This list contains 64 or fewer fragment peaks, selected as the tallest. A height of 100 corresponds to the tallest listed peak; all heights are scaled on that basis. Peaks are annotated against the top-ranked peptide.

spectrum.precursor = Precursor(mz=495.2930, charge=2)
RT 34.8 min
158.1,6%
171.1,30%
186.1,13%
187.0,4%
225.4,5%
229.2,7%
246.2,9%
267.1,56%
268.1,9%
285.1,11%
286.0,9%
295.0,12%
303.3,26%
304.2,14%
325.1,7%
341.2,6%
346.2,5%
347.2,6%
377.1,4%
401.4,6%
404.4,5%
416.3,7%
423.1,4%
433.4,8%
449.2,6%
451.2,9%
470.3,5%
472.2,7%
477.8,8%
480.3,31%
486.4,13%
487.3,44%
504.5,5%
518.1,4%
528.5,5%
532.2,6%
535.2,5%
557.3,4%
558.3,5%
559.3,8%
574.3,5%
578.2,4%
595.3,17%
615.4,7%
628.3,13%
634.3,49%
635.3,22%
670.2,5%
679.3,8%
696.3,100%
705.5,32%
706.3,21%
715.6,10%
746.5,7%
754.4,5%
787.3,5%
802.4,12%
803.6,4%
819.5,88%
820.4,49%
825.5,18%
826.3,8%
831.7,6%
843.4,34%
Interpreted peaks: y2 +VK 246.2; y3 +G 303.3; y4 +L 416.3; y5 +A 487.3; y6 +F 634.3; y7 +A 705.5; y8 +N 819.5; b2 +GI 171.1; b3 +N 285.1; b6 +AFA 574.3; b9 +LGV 843.4; y2-NH3 229.2; y5-NH3 470.3; y8-NH3 802.4; b3-H2O 267.1; b6-NH3 557.3; b7-NH3 670.2; b9-H2O 825.5; p-H2O^2 486.4; y6 M+1 635.3; y8-NH3 M+1 803.6; y8 M+1 820.4; b9-H2O M+1 826.3
Best candidate: GINAFALGVK
ID confidence: 0.99
Formula: C46H76N12O12
Calculated monoisotopic mass: 988.5706 Da
Share of listed intensity explained: 56%
Cleavages seen: 8 of 9
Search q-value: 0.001
Measured neutral mass: 988.571 Da
Residues the ladder does not order: G1-I2

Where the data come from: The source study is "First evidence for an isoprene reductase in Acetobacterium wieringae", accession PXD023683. Sample details: organism: enrichment culture (Acetobacterium wieringae and Comamonas sp.); material: cells; medium: H2/bicarbonate minimal medium; treatment: isoprene; time: 10 days. Digest: trypsin. Setup: Orbitrap Fusion Lumos, HCD. Fragment masses are of low resolution, good to about 0.5 m/z.